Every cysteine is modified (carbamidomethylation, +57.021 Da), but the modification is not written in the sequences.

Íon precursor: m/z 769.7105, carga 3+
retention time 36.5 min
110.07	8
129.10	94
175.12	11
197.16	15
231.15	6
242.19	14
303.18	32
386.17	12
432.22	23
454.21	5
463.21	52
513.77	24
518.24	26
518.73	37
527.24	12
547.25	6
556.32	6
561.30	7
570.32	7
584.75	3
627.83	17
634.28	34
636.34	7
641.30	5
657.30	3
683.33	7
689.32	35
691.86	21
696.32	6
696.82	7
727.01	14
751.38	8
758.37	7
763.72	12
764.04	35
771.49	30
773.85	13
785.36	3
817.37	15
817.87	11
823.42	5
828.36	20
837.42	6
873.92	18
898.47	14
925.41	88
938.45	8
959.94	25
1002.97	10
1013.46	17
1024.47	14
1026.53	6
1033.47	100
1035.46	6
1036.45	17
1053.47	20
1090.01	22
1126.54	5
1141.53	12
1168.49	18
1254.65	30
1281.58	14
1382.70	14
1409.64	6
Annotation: y1 175.12, y2 303.18, y3 432.22, y4 547.25, y5 634.28, y6(2+) 386.17, y7 828.36, y8 925.41, y8(2+) 463.21, y9 1053.47, y9(2+) 527.24, y10 1168.49, y10(2+) 584.75, y11 1281.58, y11(2+) 641.30, y12 1409.64, y13(2+) 773.85, y14(2+) 817.37, y15(2+) 873.92, y17(2+) 959.94, y18(2+) 1033.47, y18(3+) 689.32, y19(2+) 1090.01, y19(3+) 727.01, b2 242.19, b5 561.30, b9 1026.53, b9(2+) 513.77, b10(2+) 570.32, b11 1254.65, b11(2+) 627.83, b12 1382.70, b12(2+) 691.86, b15(2+) 837.42, b17(2+) 938.45, b18(2+) 1002.97, y8-18(2+) 454.21, y9-18 1035.46, y9-17 1036.45, y9-18(2+) 518.24, y9-17(2+) 518.73, y12-18(2+) 696.32, y12-17(2+) 696.82, y18-18(2+) 1024.47, precursor-17(3+) 764.04, H immonium 110.07
Sequence: KIFGDLSHQLDQPGHSDEQR (99%)
Mods: none; Chemical formula: C98H151N31O34; Precursor error: +2.5 ppm; Matched intensity: 78%; Protein match: Bridging integrator 3 (BIN3, Q9NQY0); Species: Homo sapiens

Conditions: In terms of species, the sample is from Homo sapiens. Ion dissociation was performed by HCD.